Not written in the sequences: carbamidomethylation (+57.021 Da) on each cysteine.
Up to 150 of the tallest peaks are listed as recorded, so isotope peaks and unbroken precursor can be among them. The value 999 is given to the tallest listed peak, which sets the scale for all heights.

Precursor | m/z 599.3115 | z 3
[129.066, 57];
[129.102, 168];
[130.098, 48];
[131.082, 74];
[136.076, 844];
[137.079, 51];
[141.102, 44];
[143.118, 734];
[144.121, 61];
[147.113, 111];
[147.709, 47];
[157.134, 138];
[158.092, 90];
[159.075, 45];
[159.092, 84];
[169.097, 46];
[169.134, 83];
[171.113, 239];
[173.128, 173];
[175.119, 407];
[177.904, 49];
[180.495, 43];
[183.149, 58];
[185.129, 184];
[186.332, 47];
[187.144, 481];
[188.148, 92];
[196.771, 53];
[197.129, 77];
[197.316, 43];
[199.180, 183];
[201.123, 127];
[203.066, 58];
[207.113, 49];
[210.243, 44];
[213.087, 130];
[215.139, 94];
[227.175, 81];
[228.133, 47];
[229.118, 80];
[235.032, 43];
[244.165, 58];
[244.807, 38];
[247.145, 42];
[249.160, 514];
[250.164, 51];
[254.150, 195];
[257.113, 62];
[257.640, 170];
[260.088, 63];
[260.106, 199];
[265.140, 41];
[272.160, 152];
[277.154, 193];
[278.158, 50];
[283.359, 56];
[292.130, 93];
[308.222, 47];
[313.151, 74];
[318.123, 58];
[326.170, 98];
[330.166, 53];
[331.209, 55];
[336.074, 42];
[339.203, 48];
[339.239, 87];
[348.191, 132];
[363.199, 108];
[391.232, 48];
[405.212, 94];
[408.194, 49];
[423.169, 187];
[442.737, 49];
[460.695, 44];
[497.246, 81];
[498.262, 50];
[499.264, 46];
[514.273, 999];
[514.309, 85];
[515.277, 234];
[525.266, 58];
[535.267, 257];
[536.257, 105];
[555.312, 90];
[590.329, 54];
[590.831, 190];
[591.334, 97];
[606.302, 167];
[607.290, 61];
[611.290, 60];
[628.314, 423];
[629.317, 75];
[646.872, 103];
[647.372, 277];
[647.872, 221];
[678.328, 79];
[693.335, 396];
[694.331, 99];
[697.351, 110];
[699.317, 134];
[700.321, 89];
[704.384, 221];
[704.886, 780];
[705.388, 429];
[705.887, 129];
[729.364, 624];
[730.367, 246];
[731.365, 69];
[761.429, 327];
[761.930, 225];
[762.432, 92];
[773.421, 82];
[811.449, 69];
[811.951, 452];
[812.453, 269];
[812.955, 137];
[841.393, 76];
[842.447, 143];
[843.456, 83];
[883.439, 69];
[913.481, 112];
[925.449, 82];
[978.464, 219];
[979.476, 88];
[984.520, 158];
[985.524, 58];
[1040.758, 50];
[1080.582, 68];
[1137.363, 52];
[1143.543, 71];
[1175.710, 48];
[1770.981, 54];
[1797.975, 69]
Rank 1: YIMQYIAAITNPNQR
ID confidence: 99%
Modifications: none
Chemical formula: C80H126N22O23S
Theoretical neutral mass: 1794.9087 Da
Backbone bonds with an ion: 11 of 14
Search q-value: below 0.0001
Neutral mass: 1794.913 Da
Peak annotations:
136.076: immonium Y
137.079: immonium Y isotope
158.092: y1-NH3
175.119: y1
249.160: a2
250.164: a2 isotope
257.640: y4²⁺
277.154: b2
278.158: b2 isotope
313.151: int(TNP)
348.191: int(YIA)
405.212: int(QYI)
408.194: b3
423.169: int(MQY)
497.246: y4-NH3
514.273: y4
515.277: y4 isotope
536.257: b4
611.290: y5-NH3
628.314: y5
629.317: y5 isotope
699.317: b5
700.321: b5 isotope
729.364: y6
730.367: y6 isotope
731.365: y6 2nd isotope
842.447: y7
843.456: y7 isotope
883.439: b7
913.481: y8
984.520: y9
985.524: y9 isotope
1080.582: y10-NH3

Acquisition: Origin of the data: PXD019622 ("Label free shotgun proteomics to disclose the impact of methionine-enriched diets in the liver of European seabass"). This sample is of Dicentrarchus labrax origin. Conditions of this sample: material: liver; time: 85 days of feeding. Proteolysis was carried out with trypsin. Instrument used: Q Exactive.